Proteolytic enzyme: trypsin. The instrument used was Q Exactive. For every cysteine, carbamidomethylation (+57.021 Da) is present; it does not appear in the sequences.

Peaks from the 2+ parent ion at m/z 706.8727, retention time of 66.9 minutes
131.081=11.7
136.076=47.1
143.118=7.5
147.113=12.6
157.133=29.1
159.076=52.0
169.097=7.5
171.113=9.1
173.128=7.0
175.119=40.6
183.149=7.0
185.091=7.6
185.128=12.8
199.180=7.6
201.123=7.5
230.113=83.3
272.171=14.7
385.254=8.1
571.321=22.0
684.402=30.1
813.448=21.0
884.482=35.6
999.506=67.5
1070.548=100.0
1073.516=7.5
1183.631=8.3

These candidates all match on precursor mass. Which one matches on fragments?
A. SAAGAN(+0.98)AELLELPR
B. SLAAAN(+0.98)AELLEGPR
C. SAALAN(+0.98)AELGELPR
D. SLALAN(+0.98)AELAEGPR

C fits best.

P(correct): 0.99
Matched peaks: y_1 (175.119), y_2 (272.171), y_3 (385.254), y_5 (571.321), y_6 (684.402), y_7 (813.448), y_8 (884.482), y_9 (999.506), y_10 (1070.548), y_11 (1183.631), b_2 (159.076), b_3 (230.113), a_2 (131.081), LG-CO internal (143.118), AL-CO internal (157.133), LG internal (171.113), AL internal (185.128)